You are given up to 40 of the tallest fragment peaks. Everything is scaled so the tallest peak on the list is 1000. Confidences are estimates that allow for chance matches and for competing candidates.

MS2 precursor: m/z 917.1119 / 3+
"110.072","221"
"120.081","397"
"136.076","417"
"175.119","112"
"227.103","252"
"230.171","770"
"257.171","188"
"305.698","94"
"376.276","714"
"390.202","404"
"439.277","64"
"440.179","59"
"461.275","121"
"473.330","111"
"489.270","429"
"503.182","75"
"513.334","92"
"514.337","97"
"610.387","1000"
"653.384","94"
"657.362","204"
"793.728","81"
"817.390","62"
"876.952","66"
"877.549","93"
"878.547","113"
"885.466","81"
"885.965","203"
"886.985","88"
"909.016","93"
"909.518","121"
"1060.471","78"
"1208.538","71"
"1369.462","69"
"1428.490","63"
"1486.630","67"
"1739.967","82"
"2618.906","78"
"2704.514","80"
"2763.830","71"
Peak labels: 376.276 [y(1)]; 513.334 [y(2)]; 257.171 [y(2)++]; 610.387 [y(3)]; 305.698 [y(3)++]; 877.549 [y(6)]; 439.277 [y(6)++]; 390.202 [b(1)]; 489.270 [b(2)]; 657.362 [b(4)]; 817.390 [b(5)]; 1060.471 [b(8)]; 461.275 [a(2)]; 227.103 [internal PE]; 503.182 [internal PEEM[Oxidation]]; 110.072 [immonium H]; 120.081 [immonium F]; 136.076 [immonium Y]; 230.171 [tag ion]
Peptide call: [TMT6plex]-C[Carbamidomethyl]VPAC[Carbamidomethyl]GEGFYPEEM[Oxidation]PGLPHK[TMT6plex]
How sure: 0.90
PTMs: a TMT 6/10/11-plex tag on the N-terminus, carbamidomethylation on C1, carbamidomethylation on C5, oxidation on M14 and a TMT 6/10/11-plex tag on K20 | Precursor mass error: +0.8 ppm | Explained intensity: 75% | Species: Mus musculus | Neutral mass: 2748.314 Da

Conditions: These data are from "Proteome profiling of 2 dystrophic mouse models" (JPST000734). The origin of the sample is Mus musculus. The sample: strain: C57BL/6 background; material: tibialis anterior muscle; health: mixed: healthy and Duchenne muscular dystrophy models; time: 80 weeks of age; multiplexed genotypes: wild type, mdx, mdx52 (3 mice each); fraction: IEF fraction 72. Cleaved with trypsin. Note that the data were acquired on Q Exactive with HCD fragmentation.